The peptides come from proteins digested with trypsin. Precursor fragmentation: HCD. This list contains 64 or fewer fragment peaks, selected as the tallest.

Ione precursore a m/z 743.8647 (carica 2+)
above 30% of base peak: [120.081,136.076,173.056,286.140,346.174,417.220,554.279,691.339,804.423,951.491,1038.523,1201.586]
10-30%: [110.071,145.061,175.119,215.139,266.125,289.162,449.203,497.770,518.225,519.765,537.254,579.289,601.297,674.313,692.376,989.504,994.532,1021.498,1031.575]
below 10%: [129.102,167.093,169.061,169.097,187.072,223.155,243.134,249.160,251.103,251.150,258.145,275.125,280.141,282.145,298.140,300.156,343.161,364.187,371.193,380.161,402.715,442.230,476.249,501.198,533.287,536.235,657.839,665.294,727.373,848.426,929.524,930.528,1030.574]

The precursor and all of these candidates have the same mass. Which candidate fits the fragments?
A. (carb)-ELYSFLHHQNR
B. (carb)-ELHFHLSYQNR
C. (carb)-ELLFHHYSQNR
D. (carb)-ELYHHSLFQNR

Option: A; peptide: (carb)-ELYSFLHHQNR. How many b and y ions match? 19 for A, 8 for B, 8 for C and 11 for D.

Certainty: near certain
Peak assignments: 175.119 is y1 +R; 289.162 is y2 +N; 417.220 is y3 +Q; 554.279 is y4 +H; 691.339 is y5 +H; 346.174 is y5++; 804.423 is y6 +L; 402.715 is y6++; 951.491 is y7 +F; 476.249 is y7++; 1038.523 is y8 +S; 519.765 is y8++; 1201.586 is y9 +Y; 601.297 is y9++; 657.839 is y10++ +L; 173.056 is b1 +(carb)-E; 286.140 is b2 +L; 449.203 is b3 +Y; 536.235 is b4 +S; 537.254 is y4-NH3; 674.313 is y5-NH3; 1021.498 is y8-NH3; 518.225 is b4-H2O; 665.294 is b5-H2O; 145.061 is a1; 258.145 is a2; 223.155 is int. LH-CO; 251.103 is int. YS; 251.150 is int. LH; 266.125 is int. HQ; 275.125 is int. HH; 364.187 is int. LYS; 110.071 is imm(H); 120.081 is imm(F); 136.076 is imm(Y)